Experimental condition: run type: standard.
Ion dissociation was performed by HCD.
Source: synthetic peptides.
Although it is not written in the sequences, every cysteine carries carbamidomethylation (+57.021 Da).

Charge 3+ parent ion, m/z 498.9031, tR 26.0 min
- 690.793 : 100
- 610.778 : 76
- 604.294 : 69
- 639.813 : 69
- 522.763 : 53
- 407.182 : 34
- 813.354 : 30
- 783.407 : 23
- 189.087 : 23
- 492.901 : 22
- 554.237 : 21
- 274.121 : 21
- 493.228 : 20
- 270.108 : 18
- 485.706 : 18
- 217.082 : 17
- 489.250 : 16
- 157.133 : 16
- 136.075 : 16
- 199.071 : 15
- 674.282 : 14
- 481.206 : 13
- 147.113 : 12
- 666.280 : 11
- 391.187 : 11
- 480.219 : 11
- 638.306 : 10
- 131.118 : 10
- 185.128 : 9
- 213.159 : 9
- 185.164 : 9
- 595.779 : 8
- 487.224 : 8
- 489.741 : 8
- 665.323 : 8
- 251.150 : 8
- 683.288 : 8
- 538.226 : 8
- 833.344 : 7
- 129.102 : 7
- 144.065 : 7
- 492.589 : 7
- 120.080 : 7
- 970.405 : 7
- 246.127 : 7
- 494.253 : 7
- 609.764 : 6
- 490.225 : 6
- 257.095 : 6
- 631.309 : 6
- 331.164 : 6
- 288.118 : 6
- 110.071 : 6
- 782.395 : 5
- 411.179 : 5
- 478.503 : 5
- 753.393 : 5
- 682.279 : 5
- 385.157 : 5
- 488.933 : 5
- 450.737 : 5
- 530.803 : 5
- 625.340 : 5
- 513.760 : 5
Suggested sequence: DTAYGSFQNGHGIK
P(correct): 99%
Modified residues: none
Calculated mass: 1493.6899 Da
Precursor error: -1.6 ppm
Share of listed intensity explained: 40%
Bond coverage: 8 of 13
Measured neutral mass: 1493.687 Da
Order not shown by the fragments: D1-T2, N9-I13
Peak assignments:
- 690.793 : 100 (?)
- 610.778 : 76 (?)
- 604.294 : 69 (y11++)
- 639.813 : 69 (y12++)
- 522.763 : 53 (y10++)
- 407.182 : 34 (?)
- 813.354 : 30 (?)
- 783.407 : 23 (?)
- 189.087 : 23 (a2)
- 492.901 : 22 (precursor-H2O+++)
- 554.237 : 21 (?)
- 274.121 : 21 (?)
- 493.228 : 20 (precursor-NH3+++)
- 270.108 : 18 (b3-H2O)
- 485.706 : 18 (?)
- 217.082 : 17 (b2)
- 489.250 : 16 (?)
- 157.133 : 16 (?)
- 136.075 : 16 (imm(Y))
- 199.071 : 15 (b2-H2O)
- 674.282 : 14 (?)
- 481.206 : 13 (?)
- 147.113 : 12 (y1)
- 666.280 : 11 (b13-NH3++)
- 391.187 : 11 (?)
- 480.219 : 11 (?)
- 638.306 : 10 (?)
- 131.118 : 10 (?)
- 185.128 : 9 (?)
- 213.159 : 9 (?)
- 185.164 : 9 (?)
- 595.779 : 8 (y11-NH3++)
- 487.224 : 8 (?)
- 489.741 : 8 (?)
- 665.323 : 8 (?)
- 251.150 : 8 (?)
- 683.288 : 8 (?)
- 538.226 : 8 (?)
- 833.344 : 7 (?)
- 129.102 : 7 (y1-H2O)
- 144.065 : 7 (?)
- 492.589 : 7 (?)
- 120.080 : 7 (imm(F))
- 970.405 : 7 (?)
- 246.127 : 7 (?)
- 494.253 : 7 (y9++)
- 609.764 : 6 (?)
- 490.225 : 6 (?)
- 257.095 : 6 (?)
- 631.309 : 6 (?)
- 331.164 : 6 (?)
- 288.118 : 6 (b3)
- 110.071 : 6 (imm(H))
- 782.395 : 5 (?)
- 411.179 : 5 (?)
- 478.503 : 5 (?)
- 753.393 : 5 (y7)
- 682.279 : 5 (?)
- 385.157 : 5 (?)
- 488.933 : 5 (?)
- 450.737 : 5 (y8++)
- 530.803 : 5 (?)
- 625.340 : 5 (y6)
- 513.760 : 5 (y10-H2O++)